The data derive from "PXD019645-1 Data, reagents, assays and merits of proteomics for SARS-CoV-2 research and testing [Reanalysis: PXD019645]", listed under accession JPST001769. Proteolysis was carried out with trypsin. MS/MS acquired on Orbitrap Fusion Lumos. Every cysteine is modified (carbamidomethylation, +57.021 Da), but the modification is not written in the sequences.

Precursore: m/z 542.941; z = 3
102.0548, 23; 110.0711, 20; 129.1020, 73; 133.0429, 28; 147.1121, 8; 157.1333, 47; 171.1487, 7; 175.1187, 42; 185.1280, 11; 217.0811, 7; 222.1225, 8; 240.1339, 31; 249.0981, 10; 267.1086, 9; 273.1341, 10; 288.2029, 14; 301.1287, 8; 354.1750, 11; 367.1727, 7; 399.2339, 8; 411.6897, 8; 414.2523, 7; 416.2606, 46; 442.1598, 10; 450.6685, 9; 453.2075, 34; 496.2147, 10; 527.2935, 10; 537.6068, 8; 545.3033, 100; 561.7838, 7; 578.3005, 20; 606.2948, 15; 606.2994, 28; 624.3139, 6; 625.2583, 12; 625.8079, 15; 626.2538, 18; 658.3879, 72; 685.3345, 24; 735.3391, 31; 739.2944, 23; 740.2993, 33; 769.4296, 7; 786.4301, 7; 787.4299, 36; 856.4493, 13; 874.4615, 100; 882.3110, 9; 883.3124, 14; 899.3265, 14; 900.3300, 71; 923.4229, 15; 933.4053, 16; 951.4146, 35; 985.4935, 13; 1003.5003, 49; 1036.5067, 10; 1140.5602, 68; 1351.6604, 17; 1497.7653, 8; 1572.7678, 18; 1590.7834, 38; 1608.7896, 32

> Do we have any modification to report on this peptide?
Negative.

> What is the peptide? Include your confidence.
EKTQHESELEQLR
Confidence in the match: 0.99

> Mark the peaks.
102.0548 -> a1 | 110.0711 -> immonium H | 175.1187 -> y1 | 217.0811 -> ES internal | 240.1339 -> b2-H2O | 249.0981 -> HE-H2O internal | 267.1086 -> HE internal | 288.2029 -> y2 | 367.1727 -> TQH internal | 399.2339 -> y3-NH3 | 411.6897 -> b7-H2O++ | 416.2606 -> y3 | 496.2147 -> TQHE internal | 527.2935 -> y4-H2O | 545.3033 -> y4 | 561.7838 -> y9-H2O++ | 606.2994 -> b5-H2O | 624.3139 -> b5 | 625.8079 -> y10-H2O++ | 658.3879 -> y5 | 685.3345 -> y11++ | 735.3391 -> b6-H2O | 787.4299 -> y6 | 856.4493 -> y7-H2O | 874.4615 -> y7 | 951.4146 -> b8-H2O | 985.4935 -> y8-H2O | 1003.5003 -> y8 | 1140.5602 -> y9 | 1351.6604 -> y11-H2O | 1497.7653 -> y12

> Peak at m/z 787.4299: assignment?
m/z 787.4299 is due to y6, that is, the last 6 residues (ELEQLR), charge 1+.